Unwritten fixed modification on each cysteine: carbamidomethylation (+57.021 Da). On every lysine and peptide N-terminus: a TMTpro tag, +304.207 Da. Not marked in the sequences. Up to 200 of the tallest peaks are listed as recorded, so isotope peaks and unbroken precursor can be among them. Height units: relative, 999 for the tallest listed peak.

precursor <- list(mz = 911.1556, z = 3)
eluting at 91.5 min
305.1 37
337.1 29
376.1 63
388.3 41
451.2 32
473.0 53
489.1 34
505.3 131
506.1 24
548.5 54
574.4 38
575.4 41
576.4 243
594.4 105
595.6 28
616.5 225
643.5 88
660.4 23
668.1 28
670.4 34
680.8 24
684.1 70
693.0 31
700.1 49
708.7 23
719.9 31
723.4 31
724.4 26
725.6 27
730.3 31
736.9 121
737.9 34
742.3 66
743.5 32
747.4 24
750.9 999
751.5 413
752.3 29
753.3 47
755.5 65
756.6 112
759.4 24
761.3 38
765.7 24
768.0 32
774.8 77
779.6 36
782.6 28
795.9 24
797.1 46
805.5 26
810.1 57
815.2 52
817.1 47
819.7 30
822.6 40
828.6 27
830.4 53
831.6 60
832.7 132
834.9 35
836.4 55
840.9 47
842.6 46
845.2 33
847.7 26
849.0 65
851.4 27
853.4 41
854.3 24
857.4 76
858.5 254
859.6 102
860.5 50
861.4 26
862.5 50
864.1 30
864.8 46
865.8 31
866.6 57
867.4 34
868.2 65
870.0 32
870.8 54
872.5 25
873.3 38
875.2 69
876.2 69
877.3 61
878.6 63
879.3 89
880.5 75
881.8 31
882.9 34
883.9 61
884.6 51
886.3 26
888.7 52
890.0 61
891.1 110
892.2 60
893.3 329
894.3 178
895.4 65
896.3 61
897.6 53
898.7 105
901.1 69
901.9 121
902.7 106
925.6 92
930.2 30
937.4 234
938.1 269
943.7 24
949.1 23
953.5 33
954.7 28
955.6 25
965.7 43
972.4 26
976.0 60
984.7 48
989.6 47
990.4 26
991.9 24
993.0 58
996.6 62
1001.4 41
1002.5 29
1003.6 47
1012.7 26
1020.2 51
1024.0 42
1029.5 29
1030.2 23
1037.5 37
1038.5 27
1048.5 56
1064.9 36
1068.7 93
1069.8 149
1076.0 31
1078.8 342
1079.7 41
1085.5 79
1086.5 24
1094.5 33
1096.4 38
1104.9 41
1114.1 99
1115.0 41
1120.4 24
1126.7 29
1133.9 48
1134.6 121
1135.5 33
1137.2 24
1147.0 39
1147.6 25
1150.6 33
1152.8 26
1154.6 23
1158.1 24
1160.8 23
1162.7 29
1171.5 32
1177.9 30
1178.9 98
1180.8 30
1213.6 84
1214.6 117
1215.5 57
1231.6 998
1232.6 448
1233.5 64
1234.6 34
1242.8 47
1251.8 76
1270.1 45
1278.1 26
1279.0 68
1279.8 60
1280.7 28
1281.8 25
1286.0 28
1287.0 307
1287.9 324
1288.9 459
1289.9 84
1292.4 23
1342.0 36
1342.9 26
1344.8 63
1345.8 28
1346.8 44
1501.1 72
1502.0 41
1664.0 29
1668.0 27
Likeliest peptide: AEAPGQPLKPPEGQEGFSQR
Assignment confidence: 99%
Molecular formula: C108[13C]14H193N29[15N]4O37 | Monoisotopic mass: 2730.4586 Da | Mass error: -5.0 ppm | Protein: Zinc finger protein 629 (ZNF629, Q9UEG4) | Position in protein: 634-653 | Species: Homo sapiens | Order not fixed by the main ion series: P4-Q6, P7-L8, E12-G13, G16-R20
Identified fragments: 505.3 -> b2+, 576.4 -> b3+, 594.4 -> y5+, 616.5 -> y11++, 723.4 -> y6+, 750.9 -> b9++, 832.7 -> y12++, 851.4 -> y7+, 858.5 -> b6+, 859.6 -> b6+ M+1, 937.4 -> y14++, 1037.5 -> y9+, 1038.5 -> y9+ M+1, 1068.7 -> b8+, 1069.8 -> b15++, 1078.8 -> y17++, 1114.1 -> y18++, 1134.6 -> y10+, 1135.5 -> y10+ M+1, 1178.9 -> y19++, 1213.6 -> y11-H2O+, 1214.6 -> y11-NH3+, 1215.5 -> y11-NH3+ M+1, 1231.6 -> y11+, 1232.6 -> y11+ M+1

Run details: The sample is from Homo sapiens. Proximity labeling screen to identify signaling partners of the G protein alpha subunit Galphaq in HEK293A cells using TurboID fused to wild-type or constitutively active (Q209L) Galphaq, with a plasma membrane-targeted TurboID-CaaX as a non-specific control, each in triplicate. Biotinylated proteins were captured by streptavidin and quantified by TMT10plex multiplexed LC-MS/MS. The protein sample was treated with trypsin for digestion. Which instrument and fragmentation? Orbitrap Fusion and CID. Fragments were measured at unit resolution, so match them within 0.5 m/z.